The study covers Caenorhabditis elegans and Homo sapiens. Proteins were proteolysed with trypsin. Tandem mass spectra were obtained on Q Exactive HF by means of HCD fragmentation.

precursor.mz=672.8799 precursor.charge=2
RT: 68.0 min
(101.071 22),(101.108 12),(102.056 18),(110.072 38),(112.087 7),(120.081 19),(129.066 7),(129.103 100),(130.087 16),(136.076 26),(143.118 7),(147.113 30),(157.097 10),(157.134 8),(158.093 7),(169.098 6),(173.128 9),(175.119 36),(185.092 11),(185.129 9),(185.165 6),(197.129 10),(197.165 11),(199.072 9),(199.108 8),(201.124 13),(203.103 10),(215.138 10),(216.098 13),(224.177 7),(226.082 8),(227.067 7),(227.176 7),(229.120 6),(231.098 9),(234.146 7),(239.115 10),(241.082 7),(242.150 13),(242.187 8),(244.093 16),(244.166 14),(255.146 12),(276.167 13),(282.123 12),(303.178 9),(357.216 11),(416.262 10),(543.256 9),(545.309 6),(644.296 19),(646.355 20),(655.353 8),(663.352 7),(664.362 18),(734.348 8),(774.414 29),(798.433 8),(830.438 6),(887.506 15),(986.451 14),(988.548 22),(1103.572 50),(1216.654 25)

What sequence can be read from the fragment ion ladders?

The neutral mass calculated from the precursor m/z 672.8799 and charge 2+ is 1343.745 Da.

y series from the C-terminal end, starting value H2O + H+ (19.018):
y1 175.119: +156.101 = R
y(n) 303.178: +128.059 = a gap that may be Q, or A + G (this step gives no order)
y(n) 416.262: +113.084 = L/I
y(n) 545.309: +129.047 = E
y(n) 646.355: +101.046 = T
y(n) 774.414: +128.059 = Q
y(n) 887.506: +113.092 = L/I
y(n) 988.548: +101.042 = T
y(n) 1103.572: +115.024 = D
y(n) 1216.654: +113.082 = L/I
Final y -> MH+: 128.10 = K

Starting from a proton (1.007), the b series reads from the N-terminus:
b2 242.187: +241.180 = a gap that may be K + L/I (this step gives no order)
b3 357.216: +115.029 = D

So far the sequence reads KLDTLQTEL<128.059>R, with masses in place of the unread parts. L = Leu or Ile.

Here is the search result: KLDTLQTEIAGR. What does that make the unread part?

Gap 128.059 -> AG (128.059)
Peptide mass: 1343.741 Da (calculated).

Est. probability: 0.99
Fragment ions: 101.07 -> immonium Q, 101.11 -> a1, 102.06 -> immonium E, 112.09 -> immonium R-NH3, 158.09 -> y1-NH3, 175.12 -> y1, 224.18 -> b2-H2O, 242.15 -> internal-IAG, 242.19 -> b2, 303.18 -> y3, 357.22 -> b3, 416.26 -> y4, 545.31 -> y5, 646.36 -> y6, 664.36 -> precursor-NH3++, 774.41 -> y7, 887.51 -> y8, 988.55 -> y9, 1103.57 -> y10, 1216.65 -> y11